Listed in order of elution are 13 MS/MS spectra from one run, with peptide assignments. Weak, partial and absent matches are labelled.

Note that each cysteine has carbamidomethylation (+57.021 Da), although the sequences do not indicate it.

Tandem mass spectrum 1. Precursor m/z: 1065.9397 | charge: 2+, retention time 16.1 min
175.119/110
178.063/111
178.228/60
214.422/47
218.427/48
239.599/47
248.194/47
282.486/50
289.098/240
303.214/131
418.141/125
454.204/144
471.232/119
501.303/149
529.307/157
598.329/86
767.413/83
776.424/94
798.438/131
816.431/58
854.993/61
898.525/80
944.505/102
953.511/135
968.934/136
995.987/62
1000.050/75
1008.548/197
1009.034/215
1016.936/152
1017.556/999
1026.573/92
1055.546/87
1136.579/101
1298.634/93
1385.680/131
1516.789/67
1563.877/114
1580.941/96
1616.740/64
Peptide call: CQETESNEEQSIS[Phospho]PEKR
Chance of being right: 98%
Chemical formula: C80H132N25O39PS
Taxon: Mus musculus
Fragment matches: 175.119 -> y1, 303.214 -> y2, 529.307 -> y4, 289.098 -> b2, 418.141 -> b3, 598.329 -> y5-H3PO4, 798.438 -> y7-H3PO4, 1055.546 -> y9-H3PO4, 1298.634 -> y11-H3PO4, 1385.680 -> y12-H3PO4

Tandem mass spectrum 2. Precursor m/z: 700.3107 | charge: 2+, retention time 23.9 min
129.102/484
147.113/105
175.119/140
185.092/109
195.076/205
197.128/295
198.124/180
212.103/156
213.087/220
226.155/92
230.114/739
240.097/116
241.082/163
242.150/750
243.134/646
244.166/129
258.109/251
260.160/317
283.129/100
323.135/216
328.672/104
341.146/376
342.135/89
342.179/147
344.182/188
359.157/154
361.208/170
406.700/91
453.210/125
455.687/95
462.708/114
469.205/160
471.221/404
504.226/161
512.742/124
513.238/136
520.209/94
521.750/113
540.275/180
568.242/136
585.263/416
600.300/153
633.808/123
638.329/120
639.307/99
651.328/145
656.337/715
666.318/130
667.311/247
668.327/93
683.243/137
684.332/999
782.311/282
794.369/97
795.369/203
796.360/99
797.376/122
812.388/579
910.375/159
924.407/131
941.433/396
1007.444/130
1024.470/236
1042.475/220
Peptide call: SGS[Phospho]KENVQETQI
Chance of being right: 60%
Alternative assignments: S[Phospho]GSKENVQETQI (confidence 40%)
The site of the modification is ambiguous.
Taxon: Mus musculus
Fragment matches for the leading candidate: 260.160 -> y2, 361.208 -> y3, 683.243 -> b6, 782.311 -> b7, 910.375 -> b8, 455.687 -> b8²⁺, 520.209 -> b9²⁺, 242.150 -> y2-H2O, 243.134 -> y2-NH3, 344.182 -> y3-NH3, 600.300 -> y5-H2O, 342.179 -> b4-H3PO4, 471.221 -> b5-H3PO4, 585.263 -> b6-H3PO4, 684.332 -> b7-H3PO4, 812.388 -> b8-H3PO4, 406.700 -> b8-H3PO4²⁺, 941.433 -> b9-H3PO4, 1042.475 -> b10-H3PO4, 521.750 -> b10-H3PO4²⁺, 651.328 -> precursor-H3PO4²⁺, 341.146 -> int QET-H2O, 359.157 -> int QET

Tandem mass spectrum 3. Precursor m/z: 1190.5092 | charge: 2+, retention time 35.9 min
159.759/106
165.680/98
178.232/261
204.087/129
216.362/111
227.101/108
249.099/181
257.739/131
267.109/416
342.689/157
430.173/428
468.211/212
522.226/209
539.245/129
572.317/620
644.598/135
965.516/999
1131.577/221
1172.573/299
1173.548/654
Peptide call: EHYPVSSPSS[Phospho]PS[Phospho]PPAQPGGVSR
Chance of being right: 20%
Alternative assignments: EHYPVSS[Phospho]PSSPS[Phospho]PPAQPGGVSR (confidence 15%); EHYPVSSPS[Phospho]SPS[Phospho]PPAQPGGVSR (confidence 10%); EHYPVS[Phospho]SPSSPS[Phospho]PPAQPGGVSR (confidence 10%)
The site of the modification is ambiguous.
Fragment matches for the leading candidate: 572.317 -> y6, 965.516 -> y10, 267.109 -> b2, 430.173 -> b3, 1131.577 -> y12-H3PO4, 249.099 -> b2-H2O

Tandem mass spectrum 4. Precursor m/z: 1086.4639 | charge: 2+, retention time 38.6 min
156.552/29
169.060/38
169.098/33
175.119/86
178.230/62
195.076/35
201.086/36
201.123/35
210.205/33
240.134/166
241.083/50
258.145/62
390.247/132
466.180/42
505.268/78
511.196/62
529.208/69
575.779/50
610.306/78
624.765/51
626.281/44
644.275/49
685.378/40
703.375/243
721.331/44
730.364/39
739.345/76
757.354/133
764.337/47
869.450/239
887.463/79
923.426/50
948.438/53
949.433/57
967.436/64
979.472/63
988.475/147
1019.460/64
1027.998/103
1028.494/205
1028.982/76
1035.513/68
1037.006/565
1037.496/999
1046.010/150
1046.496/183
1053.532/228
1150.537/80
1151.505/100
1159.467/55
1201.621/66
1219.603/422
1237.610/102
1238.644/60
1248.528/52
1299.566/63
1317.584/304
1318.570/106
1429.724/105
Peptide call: MGPSSSPIPS[Phospho]PSPS[Phospho]PTDSKR
Chance of being right: 70%
Alternative assignments: MGPSSSPIPS[Phospho]PS[Phospho]PSPTDSKR (confidence 15%)
The site of the modification is ambiguous.
Taxon: Mus musculus
Fragment matches for the leading candidate: 175.119 -> y1, 390.247 -> y3, 505.268 -> y4, 703.375 -> y6, 967.436 -> y8, 1151.505 -> y10, 644.275 -> b7, 757.354 -> b8, 869.450 -> y8-H3PO4, 1053.532 -> y10-H3PO4, 1317.584 -> y12-H3PO4, 529.208 -> b6-H2O, 739.345 -> b8-H2O, 923.426 -> b10-H3PO4

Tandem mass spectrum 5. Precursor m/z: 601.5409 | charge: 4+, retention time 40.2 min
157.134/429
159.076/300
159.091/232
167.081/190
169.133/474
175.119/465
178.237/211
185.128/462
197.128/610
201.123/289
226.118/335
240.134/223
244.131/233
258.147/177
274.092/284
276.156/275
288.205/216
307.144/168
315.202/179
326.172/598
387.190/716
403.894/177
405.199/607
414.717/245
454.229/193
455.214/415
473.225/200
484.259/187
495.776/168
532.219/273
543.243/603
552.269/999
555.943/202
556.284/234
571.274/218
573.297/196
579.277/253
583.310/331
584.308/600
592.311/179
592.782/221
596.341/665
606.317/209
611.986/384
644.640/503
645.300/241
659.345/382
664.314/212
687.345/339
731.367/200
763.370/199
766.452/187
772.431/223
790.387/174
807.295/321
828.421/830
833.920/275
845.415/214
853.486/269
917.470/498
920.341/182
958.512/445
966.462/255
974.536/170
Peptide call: LATGEPAS[Phospho]PHDSLGHSGLPPSPAK
Chance of being right: 65%
Alternative assignments: LATGEPASPHDS[Phospho]LGHSGLPPSPAK (confidence 25%)
The site of the modification is ambiguous.
Taxon: Mus musculus
Fragment matches for the leading candidate: 315.202 -> y3, 596.341 -> y6, 766.452 -> y8, 853.486 -> y9, 495.776 -> y10²⁺, 966.462 -> y19²⁺, 644.640 -> y19³⁺, 185.128 -> b2, 201.123 -> y2-NH3, 790.387 -> y16-NH3²⁺, 917.470 -> y19-H3PO4²⁺, 454.229 -> b5-H2O, 157.134 -> a2, 240.134 -> int SLG-H2O, 258.147 -> int SLG

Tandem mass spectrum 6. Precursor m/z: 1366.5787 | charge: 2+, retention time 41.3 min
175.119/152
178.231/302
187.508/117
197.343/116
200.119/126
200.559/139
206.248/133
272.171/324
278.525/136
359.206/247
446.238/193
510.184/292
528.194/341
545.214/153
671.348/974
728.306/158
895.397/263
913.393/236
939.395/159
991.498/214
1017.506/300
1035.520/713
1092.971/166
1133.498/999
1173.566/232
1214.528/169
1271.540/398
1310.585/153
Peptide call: QAEDTISNASSQLSS[Phospho]PPTS[Phospho]PQSSPR
Chance of being right: 65%
Alternative assignments: QAEDTISNASS[Phospho]QLSSPPTS[Phospho]PQSSPR (confidence 5%); QAEDTISNAS[Phospho]SQLSSPPTS[Phospho]PQSSPR (confidence 5%); QAEDTISNASSQLSS[Phospho]PPT[Phospho]SPQSSPR (confidence 5%)
The site of the modification is ambiguous.
Fragment matches for the leading candidate: 175.119 -> y1, 272.171 -> y2, 359.206 -> y3, 446.238 -> y4, 671.348 -> y6, 939.395 -> y8, 1133.498 -> y10, 545.214 -> b5, 1035.520 -> y10-H3PO4, 528.194 -> b5-NH3, 728.306 -> b7-NH3, 913.393 -> b9-NH3, 1214.528 -> b12-H2O

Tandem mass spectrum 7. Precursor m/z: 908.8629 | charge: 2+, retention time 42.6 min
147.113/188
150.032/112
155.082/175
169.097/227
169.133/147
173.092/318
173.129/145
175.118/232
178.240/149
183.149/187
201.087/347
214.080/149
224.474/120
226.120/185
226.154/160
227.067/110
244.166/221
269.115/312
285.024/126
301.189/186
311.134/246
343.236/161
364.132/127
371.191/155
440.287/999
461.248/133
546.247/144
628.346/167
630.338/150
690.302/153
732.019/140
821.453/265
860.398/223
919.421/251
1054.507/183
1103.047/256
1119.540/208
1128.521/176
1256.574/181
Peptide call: AELGMNDS[Phospho]PSQS[Phospho]PPVK
Chance of being right: 70%
Alternative assignments: AELGMNDS[Phospho]PS[Phospho]QSPPVK (confidence 15%)
The site of the modification is ambiguous.
Fragment matches for the leading candidate: 147.113 -> y1, 343.236 -> y3, 440.287 -> y4, 919.421 -> y8, 201.087 -> b2, 371.191 -> b4, 821.453 -> y8-H3PO4, 173.092 -> a2

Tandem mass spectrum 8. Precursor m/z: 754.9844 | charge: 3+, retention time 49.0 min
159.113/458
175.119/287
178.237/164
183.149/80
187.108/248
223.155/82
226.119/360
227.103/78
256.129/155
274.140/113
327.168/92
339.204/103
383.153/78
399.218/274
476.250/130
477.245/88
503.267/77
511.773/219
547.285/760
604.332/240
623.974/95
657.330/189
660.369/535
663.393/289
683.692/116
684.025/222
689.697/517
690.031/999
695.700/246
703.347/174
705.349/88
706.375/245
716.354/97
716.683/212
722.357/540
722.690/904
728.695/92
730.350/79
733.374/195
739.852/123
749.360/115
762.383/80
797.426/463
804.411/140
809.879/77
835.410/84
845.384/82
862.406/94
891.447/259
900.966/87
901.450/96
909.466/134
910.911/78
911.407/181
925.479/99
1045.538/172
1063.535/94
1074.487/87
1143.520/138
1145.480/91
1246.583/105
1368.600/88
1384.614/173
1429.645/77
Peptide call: SVSAPQIS[Phospho]S[Phospho]PEESAEGADTIK
Chance of being right: 85%
Chemical formula: C87H145N23O43P2
Taxon: Mus musculus
Fragment matches: 604.332 -> y6, 733.374 -> y7, 804.411 -> y8, 891.447 -> y9, 1246.583 -> y12, 187.108 -> b2, 274.140 -> b3, 716.354 -> y7-NH3, 910.911 -> y17-H3PO4²⁺, 256.129 -> b3-H2O, 327.168 -> b4-H2O, 1145.480 -> b11-H3PO4, 159.113 -> a2

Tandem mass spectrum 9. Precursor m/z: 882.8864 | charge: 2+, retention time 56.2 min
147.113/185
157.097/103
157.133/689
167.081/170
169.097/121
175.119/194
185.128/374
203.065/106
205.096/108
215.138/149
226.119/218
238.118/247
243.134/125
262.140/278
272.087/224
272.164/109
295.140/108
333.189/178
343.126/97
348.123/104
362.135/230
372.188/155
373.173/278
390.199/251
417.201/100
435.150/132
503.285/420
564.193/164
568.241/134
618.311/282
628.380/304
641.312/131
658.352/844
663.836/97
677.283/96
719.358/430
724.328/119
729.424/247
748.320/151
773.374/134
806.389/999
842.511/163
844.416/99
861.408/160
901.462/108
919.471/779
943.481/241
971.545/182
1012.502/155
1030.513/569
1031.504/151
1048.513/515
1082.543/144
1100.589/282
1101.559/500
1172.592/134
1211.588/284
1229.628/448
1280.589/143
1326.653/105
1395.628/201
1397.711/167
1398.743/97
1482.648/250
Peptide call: ALSDS[Phospho]YELSTDLQDK
Chance of being right: 95%
Chemical formula: C71H114N17O33P
Taxon: Mus musculus
Fragment matches: 147.113 -> y1, 262.140 -> y2, 390.199 -> y3, 503.285 -> y4, 618.311 -> y5, 719.358 -> y6, 806.389 -> y7, 919.471 -> y8, 1048.513 -> y9, 1211.588 -> y10, 185.128 -> b2, 272.164 -> b3, 372.188 -> y3-H2O, 373.173 -> y3-NH3, 901.462 -> y8-H2O, 1030.513 -> y9-H2O, 1280.589 -> y11-H3PO4, 1395.628 -> y12-H3PO4, 1482.648 -> y13-H3PO4, 748.320 -> b7-H3PO4, 861.408 -> b8-H3PO4, 157.133 -> a2, 203.065 -> int SD, 215.138 -> int EL-CO, 243.134 -> int EL, 417.201 -> int LSTD

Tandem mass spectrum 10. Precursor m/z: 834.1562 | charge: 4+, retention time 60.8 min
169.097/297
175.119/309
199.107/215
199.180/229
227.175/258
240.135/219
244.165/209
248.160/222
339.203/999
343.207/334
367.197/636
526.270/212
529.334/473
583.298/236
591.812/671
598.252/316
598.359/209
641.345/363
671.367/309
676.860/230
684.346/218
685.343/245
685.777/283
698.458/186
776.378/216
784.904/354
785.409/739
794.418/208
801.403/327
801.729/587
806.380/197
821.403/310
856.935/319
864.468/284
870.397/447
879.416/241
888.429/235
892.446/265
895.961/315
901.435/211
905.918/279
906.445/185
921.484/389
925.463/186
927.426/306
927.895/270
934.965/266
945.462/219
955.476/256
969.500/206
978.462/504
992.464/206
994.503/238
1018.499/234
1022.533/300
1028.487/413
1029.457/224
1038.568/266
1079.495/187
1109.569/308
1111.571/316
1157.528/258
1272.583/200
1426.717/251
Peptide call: KLETLLHSMEVAQNGVAKEEGTGESAGGS[Phospho]PAR
Chance of being right: 85%
Chemical formula: C135H226N41O53PS
Taxon: Mus musculus
Fragment matches: 175.119 -> y1, 343.207 -> y3, 870.397 -> y18²⁺, 591.812 -> b10²⁺, 641.345 -> b11²⁺, 676.860 -> b12²⁺, 526.270 -> y6-H3PO4, 684.346 -> y8-H3PO4, 1028.487 -> y12-H3PO4, 1157.528 -> y13-H3PO4, 821.403 -> y18-H3PO4²⁺, 583.298 -> b10-NH3²⁺

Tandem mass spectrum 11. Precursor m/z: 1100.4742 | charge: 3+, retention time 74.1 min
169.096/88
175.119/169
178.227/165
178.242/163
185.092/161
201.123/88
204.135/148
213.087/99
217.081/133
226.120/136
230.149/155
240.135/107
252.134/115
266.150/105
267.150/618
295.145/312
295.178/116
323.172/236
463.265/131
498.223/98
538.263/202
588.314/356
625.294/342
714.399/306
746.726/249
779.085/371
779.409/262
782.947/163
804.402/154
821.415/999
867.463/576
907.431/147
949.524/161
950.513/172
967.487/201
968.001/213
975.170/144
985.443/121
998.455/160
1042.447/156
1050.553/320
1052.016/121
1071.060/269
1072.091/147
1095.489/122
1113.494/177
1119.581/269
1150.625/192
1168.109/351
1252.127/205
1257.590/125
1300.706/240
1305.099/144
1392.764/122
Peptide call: FFTTGS[Phospho]DSESESSLS[Phospho]GEELVTKPVSGNYGK
Chance of being right: 5%
Alternative assignments: FFTTGSDS[Phospho]ESESSLS[Phospho]GEELVTKPVSGNYGK (confidence 5%); FFTTGS[Phospho]DSESESS[Phospho]LSGEELVTKPVSGNYGK (confidence 5%); FFTT[Phospho]GSDSESESSLS[Phospho]GEELVTKPVSGNYGK (confidence 5%)
The site of the modification is ambiguous.
Fragment matches for the leading candidate: 204.135 -> y2, 538.263 -> y5, 625.294 -> y6, 821.415 -> y8, 949.524 -> y9, 1050.553 -> y10, 295.145 -> b2, 967.487 -> y19-H3PO4²⁺, 267.150 -> a2

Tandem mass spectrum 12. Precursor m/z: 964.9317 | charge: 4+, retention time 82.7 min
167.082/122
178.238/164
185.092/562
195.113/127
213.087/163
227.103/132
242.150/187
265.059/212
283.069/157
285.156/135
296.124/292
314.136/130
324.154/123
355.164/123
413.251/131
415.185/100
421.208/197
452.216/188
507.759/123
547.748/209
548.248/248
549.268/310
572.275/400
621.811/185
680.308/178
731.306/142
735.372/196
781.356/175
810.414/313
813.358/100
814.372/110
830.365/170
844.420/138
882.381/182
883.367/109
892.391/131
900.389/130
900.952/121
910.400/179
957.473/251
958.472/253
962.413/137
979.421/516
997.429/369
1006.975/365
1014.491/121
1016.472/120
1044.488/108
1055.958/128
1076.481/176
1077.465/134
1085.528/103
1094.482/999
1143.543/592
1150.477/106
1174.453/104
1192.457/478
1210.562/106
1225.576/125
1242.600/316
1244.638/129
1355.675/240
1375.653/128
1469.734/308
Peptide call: VGGAKPAGGDFGEVLNSTANATSTMTTEPPPEQMTES[Phospho]P
Chance of being right: 90%
Chemical formula: C158H251N42O64PS2
Taxon: Mus musculus
Fragment matches: 283.069 -> y2, 1192.457 -> y10, 285.156 -> b4, 413.251 -> b5, 810.414 -> b10, 957.473 -> b11, 1014.491 -> b12, 507.759 -> b12²⁺, 1143.543 -> b13, 572.275 -> b13²⁺, 1242.600 -> b14, 621.811 -> b14²⁺, 1355.675 -> b15, 1469.734 -> b16, 735.372 -> b16²⁺, 185.092 -> y2-H3PO4, 265.059 -> y2-H2O, 314.136 -> y3-H3PO4, 415.185 -> y4-H3PO4, 900.389 -> y8-H3PO4, 997.429 -> y9-H3PO4, 1094.482 -> y10-H3PO4, 1174.453 -> y10-H2O, 1225.576 -> b14-NH3, 195.113 -> int PP, 227.103 -> int EP, 324.154 -> int EPP, 355.164 -> int PEQ, 421.208 -> int EPPP, 452.216 -> int PPEQ, 549.268 -> int PPPEQ, 680.308 -> int PPPEQM, 958.472 -> b11 13C

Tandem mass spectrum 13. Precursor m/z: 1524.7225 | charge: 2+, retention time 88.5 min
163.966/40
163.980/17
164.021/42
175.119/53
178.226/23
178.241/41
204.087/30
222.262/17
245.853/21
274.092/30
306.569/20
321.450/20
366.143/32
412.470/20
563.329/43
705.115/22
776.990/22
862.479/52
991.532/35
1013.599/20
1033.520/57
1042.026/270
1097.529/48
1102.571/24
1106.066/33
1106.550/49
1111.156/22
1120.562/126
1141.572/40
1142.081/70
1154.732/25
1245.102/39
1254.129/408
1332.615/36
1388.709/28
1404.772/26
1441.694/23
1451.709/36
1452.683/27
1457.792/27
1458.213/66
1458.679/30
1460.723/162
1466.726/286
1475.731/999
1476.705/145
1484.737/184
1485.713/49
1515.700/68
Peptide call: SLSSS[Phospho]PQAQPPRPAELSDEEVAELFQR
Chance of being right: 60%
Alternative assignments: S[Phospho]LSSSPQAQPPRPAELSDEEVAELFQR (confidence 20%); SLS[Phospho]SSPQAQPPRPAELSDEEVAELFQR (confidence 5%)
The site of the modification is ambiguous.
Taxon: Mus musculus
Fragment matches for the leading candidate: 175.119 -> y1, 563.329 -> y4, 862.479 -> y7, 1120.562 -> y9, 1042.026 -> y18²⁺, 1141.572 -> y20²⁺, 1254.129 -> y22²⁺, 1033.520 -> y18-NH3²⁺, 1475.731 -> precursor-H3PO4²⁺, 1142.081 -> y20²⁺ 13C

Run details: Organism(s): Mus musculus. Sample details: strain: C57; material: sensorimotor cortex homogenate; treatment: monomeric alpha-synuclein (control); time: 3 months post-injection; extract: phosphopeptide enrichment (PolyMAC). Proteolytic enzyme: trypsin. Fragmentation by HCD; spectra measured on Orbitrap Fusion Lumos.